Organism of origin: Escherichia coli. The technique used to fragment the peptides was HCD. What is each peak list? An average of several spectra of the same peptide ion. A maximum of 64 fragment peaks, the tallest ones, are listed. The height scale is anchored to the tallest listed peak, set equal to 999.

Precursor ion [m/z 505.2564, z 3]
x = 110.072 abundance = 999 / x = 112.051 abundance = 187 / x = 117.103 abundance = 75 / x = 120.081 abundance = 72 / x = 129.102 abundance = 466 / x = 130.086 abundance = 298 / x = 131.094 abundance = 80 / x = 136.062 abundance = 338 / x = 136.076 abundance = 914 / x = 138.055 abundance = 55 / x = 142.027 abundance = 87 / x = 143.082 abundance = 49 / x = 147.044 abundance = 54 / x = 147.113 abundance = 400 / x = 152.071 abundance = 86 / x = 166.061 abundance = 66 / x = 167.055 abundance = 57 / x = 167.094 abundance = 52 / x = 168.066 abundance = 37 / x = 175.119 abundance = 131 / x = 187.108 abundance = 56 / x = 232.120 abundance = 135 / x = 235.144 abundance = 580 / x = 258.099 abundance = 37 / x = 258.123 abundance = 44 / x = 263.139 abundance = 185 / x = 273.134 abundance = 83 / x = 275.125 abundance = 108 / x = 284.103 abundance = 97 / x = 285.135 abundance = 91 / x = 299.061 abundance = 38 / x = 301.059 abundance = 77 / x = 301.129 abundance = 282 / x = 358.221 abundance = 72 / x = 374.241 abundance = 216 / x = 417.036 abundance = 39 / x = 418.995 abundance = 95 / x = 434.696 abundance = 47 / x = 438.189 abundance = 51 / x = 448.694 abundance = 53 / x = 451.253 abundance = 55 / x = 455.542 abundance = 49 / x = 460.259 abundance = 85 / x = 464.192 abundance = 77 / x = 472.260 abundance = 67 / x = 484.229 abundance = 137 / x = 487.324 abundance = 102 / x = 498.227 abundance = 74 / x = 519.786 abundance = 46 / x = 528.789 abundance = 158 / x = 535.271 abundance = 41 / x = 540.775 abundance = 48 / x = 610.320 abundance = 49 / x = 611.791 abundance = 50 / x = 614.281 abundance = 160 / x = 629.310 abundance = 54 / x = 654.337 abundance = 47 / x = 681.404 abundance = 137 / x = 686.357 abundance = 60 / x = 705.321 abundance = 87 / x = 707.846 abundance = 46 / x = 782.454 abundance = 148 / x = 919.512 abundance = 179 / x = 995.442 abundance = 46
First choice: VYY(diox)HHTGHIGGIK [0.99]
Mods: dioxidation on Y3
Elemental formula: C69H100N20O19
Theoretical neutral mass: 1512.7474 Da
Explained intensity: 58%
Order taken from the database: G7-H8, G10-I12
Annotated peaks:
x = 110.072 abundance = 999 ann = H immonium / x = 112.051 abundance = 187 ann = unknown / x = 117.103 abundance = 75 ann = unknown / x = 120.081 abundance = 72 ann = unknown / x = 129.102 abundance = 466 ann = y(1)-H2O / x = 130.086 abundance = 298 ann = y(1)-NH3 / x = 131.094 abundance = 80 ann = unknown / x = 136.062 abundance = 338 ann = unknown / x = 136.076 abundance = 914 ann = Y immonium / x = 138.055 abundance = 55 ann = unknown / x = 142.027 abundance = 87 ann = unknown / x = 143.082 abundance = 49 ann = unknown / x = 147.044 abundance = 54 ann = unknown / x = 147.113 abundance = 400 ann = y(1) / x = 152.071 abundance = 86 ann = unknown / x = 166.061 abundance = 66 ann = unknown / x = 167.055 abundance = 57 ann = unknown / x = 167.094 abundance = 52 ann = unknown / x = 168.066 abundance = 37 ann = unknown / x = 175.119 abundance = 131 ann = unknown / x = 187.108 abundance = 56 ann = unknown / x = 232.120 abundance = 135 ann = unknown / x = 235.144 abundance = 580 ann = a(2) / x = 258.099 abundance = 37 ann = unknown / x = 258.123 abundance = 44 ann = unknown / x = 263.139 abundance = 185 ann = b(2) / x = 273.134 abundance = 83 ann = unknown / x = 275.125 abundance = 108 ann = internal HH / x = 284.103 abundance = 97 ann = unknown / x = 285.135 abundance = 91 ann = unknown / x = 299.061 abundance = 38 ann = unknown / x = 301.059 abundance = 77 ann = unknown / x = 301.129 abundance = 282 ann = unknown / x = 358.221 abundance = 72 ann = unknown / x = 374.241 abundance = 216 ann = y(4) / x = 417.036 abundance = 39 ann = unknown / x = 418.995 abundance = 95 ann = unknown / x = 434.696 abundance = 47 ann = unknown / x = 438.189 abundance = 51 ann = unknown / x = 448.694 abundance = 53 ann = unknown / x = 451.253 abundance = 55 ann = y(9)-H2O(2+) / x = 455.542 abundance = 49 ann = unknown / x = 460.259 abundance = 85 ann = y(9)(2+) / x = 464.192 abundance = 77 ann = unknown / x = 472.260 abundance = 67 ann = unknown / x = 484.229 abundance = 137 ann = unknown / x = 487.324 abundance = 102 ann = y(5) / x = 498.227 abundance = 74 ann = unknown / x = 519.786 abundance = 46 ann = y(10)-H2O(2+) / x = 528.789 abundance = 158 ann = y(10)(2+) / x = 535.271 abundance = 41 ann = unknown / x = 540.775 abundance = 48 ann = unknown / x = 610.320 abundance = 49 ann = unknown / x = 611.791 abundance = 50 ann = unknown / x = 614.281 abundance = 160 ann = unknown / x = 629.310 abundance = 54 ann = unknown / x = 654.337 abundance = 47 ann = unknown / x = 681.404 abundance = 137 ann = y(7) / x = 686.357 abundance = 60 ann = unknown / x = 705.321 abundance = 87 ann = unknown / x = 707.846 abundance = 46 ann = y(12)(2+) / x = 782.454 abundance = 148 ann = y(8) / x = 919.512 abundance = 179 ann = y(9) / x = 995.442 abundance = 46 ann = unknown